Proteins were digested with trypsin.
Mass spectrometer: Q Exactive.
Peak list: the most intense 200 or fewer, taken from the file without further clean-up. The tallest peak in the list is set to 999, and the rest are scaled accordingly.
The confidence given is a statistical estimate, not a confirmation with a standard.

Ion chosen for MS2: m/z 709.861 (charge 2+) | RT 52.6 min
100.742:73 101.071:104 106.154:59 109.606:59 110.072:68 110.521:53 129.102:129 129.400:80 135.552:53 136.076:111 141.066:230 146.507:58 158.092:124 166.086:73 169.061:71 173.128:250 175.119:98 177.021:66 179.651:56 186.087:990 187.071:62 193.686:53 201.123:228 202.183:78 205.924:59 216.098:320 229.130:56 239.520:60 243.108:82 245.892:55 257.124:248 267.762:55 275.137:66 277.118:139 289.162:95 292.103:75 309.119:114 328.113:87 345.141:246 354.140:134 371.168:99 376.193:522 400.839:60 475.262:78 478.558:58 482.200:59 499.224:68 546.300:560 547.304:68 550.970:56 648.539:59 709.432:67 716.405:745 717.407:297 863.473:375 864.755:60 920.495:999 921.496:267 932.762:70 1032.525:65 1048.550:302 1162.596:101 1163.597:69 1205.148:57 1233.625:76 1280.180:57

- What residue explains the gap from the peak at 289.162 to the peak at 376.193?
  The two peaks differ by 87.031; this matches serine (S), residue mass 87.032.

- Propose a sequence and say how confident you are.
  1. ANANQGFGIAVSGGR - 0.99

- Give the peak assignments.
  920.495 y10
186.087 b2
716.405 y8
546.300 y6
376.193 y4
863.473 y9
1048.550 y11
717.407 y8 iso1
921.496 y10 iso1
257.124 b3
354.140 b4-NH3
158.092 a2
101.071 imm(Q)
1162.596 y12
371.168 b4
175.119 y1
289.162 y3
243.108 internal-NQ
475.262 y5
1233.625 y13
169.061 b2-NH3
1163.597 y12 iso1
499.224 b5
547.304 y6 iso1
482.200 b5-NH3
229.130 a3

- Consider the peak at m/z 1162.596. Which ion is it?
  The peak at m/z 1162.596 is the ion y12, which here means the last 12 residues (NQGFGIAVSGGR), charge 1+.